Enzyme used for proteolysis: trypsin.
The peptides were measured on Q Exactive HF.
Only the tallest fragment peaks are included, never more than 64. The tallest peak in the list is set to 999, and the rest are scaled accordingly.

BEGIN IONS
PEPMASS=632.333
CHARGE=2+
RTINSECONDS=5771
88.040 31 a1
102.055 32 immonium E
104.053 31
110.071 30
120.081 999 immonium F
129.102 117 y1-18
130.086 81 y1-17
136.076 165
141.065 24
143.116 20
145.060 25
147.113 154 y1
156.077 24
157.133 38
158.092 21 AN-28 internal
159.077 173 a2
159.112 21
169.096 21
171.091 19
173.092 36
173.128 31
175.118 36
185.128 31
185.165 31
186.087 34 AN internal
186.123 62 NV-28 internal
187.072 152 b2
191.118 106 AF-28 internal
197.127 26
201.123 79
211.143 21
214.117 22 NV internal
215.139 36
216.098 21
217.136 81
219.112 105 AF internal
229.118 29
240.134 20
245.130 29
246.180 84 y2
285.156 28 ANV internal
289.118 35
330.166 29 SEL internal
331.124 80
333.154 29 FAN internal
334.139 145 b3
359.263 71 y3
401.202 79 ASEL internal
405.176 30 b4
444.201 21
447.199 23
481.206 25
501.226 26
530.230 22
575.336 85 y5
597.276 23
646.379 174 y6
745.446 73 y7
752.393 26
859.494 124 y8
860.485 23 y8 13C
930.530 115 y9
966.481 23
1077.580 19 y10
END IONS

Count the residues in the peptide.
Its length is 12 residues.

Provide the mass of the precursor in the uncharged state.
First m/z − 1.00728, then × 2: 1262.651 Da.

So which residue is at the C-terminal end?
Lysine (K).

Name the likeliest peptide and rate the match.
#1 N[Deamidated]AFANVASELVK [secure]

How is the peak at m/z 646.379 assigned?
m/z 646.379 is labelled y6, which refers to the last 6 residues (ASELVK), charge 1+.

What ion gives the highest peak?
The ion immonium F gives the peak at m/z 120.081; it corresponds to the immonium ion of phenylalanine.